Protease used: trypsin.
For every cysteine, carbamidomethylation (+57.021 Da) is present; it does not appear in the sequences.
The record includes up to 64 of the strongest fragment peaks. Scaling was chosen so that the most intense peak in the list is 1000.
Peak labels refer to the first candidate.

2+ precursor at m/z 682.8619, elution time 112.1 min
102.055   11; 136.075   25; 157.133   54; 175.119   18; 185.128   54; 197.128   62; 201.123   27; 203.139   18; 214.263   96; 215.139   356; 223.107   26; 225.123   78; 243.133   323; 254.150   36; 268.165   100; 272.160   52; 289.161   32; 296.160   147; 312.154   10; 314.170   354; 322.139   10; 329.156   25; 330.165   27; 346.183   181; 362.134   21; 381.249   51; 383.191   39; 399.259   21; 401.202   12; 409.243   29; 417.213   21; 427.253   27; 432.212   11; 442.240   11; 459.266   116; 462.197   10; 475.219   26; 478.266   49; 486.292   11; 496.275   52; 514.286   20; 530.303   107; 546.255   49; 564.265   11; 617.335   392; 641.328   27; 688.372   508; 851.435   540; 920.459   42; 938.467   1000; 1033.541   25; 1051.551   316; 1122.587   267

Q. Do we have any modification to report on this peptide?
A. No modifications to list.

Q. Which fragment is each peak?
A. 175.12 y1 +R, 289.16 y3 +GG, 346.18 y4 +G, 459.27 y5 +I, 530.30 y6 +A, 617.34 y7 +S, 688.37 y8 +A, 851.44 y9 +Y, 938.47 y10 +S, 1051.55 y11 +L, 1122.59 y12 +A, 243.13 b2 +EL, 314.17 b3 +A, 427.25 b4 +L, 514.29 b5 +S, 329.16 y4-NH3, 442.24 y5-NH3, 417.21 y9-H2O^2, 920.46 y10-H2O, 1033.54 y11-H2O, 225.12 b2-H2O, 296.16 b3-H2O, 409.24 b4-H2O, 496.28 b5-H2O, 102.06 a1, 215.14 a2, 399.26 a4, 486.29 a5, 157.13 internal-LA-CO, 185.13 internal-LA, 201.12 internal-LS, 254.15 internal-ALS-H2O, 272.16 internal-ALS, 322.14 internal-SYA, 136.08 imm Y

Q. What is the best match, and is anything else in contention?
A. ELALSYASAIGGGR
Confidence in the match: 99%
Runners-up: none in contention

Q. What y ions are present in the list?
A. y1, y3, y4, y5, y6, y7, y8, y9, y10, y11 and y12.

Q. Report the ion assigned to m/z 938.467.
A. The annotation at m/z 938.467 is y10, which stands for the last 10 residues (SYASAIGGGR), charge 1+.

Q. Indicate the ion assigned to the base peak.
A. Peak at m/z 938.467, assigned y10: the last 10 residues (SYASAIGGGR), charge 1+.

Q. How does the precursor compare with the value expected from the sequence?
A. theoretical_mz=682.8621; error=-0.2 ppm.